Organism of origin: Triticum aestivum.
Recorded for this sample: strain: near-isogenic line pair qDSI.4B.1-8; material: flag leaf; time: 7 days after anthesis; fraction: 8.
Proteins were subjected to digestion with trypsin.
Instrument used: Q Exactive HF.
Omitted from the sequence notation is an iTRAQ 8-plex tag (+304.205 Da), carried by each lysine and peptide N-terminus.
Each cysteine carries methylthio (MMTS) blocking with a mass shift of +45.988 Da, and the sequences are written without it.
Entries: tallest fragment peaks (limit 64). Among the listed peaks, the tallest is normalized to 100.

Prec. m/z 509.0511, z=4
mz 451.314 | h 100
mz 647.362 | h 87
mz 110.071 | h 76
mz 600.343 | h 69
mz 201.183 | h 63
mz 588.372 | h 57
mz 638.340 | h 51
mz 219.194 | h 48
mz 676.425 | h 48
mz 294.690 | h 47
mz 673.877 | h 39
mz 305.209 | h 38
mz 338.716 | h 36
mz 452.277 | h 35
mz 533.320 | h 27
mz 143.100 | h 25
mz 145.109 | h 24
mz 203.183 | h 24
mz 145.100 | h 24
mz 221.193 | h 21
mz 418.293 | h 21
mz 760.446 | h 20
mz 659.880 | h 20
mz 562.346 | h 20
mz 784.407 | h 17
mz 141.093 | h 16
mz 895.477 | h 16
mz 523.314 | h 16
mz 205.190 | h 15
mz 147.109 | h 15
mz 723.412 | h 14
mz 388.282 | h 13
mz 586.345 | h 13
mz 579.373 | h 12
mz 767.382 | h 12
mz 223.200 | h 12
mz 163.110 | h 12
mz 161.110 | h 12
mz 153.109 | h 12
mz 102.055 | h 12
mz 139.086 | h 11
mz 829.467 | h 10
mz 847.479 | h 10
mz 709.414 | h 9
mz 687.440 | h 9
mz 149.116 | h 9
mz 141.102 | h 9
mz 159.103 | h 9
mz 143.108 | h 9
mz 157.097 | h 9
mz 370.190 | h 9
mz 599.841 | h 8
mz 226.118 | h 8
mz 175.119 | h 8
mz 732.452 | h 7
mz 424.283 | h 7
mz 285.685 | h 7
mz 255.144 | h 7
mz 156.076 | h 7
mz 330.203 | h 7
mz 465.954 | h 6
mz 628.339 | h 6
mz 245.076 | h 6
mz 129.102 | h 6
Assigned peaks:
451.314  y1
588.372  y2
294.690  y2 2+
687.440  y3
465.954  y6 3+
452.277  b1
523.314  b2
638.340  b3
767.382  b4
600.343  b5 2+
673.877  b6 2+
723.412  b7 2+
424.283  a1
709.414  internal-EKF
102.055  E immonium
110.071  H immonium
305.209  intact tag
What it could be: {"FADEKFVHK": "99%"}
Backbone bonds with an ion: 8 of 8
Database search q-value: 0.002
Residues the ladder does not order: none
Looks chimeric with: LDNLSPQK [z=3] - b2 533.320, y2 579.373, b3 647.362, y3 676.425, b4 760.446, b5 847.479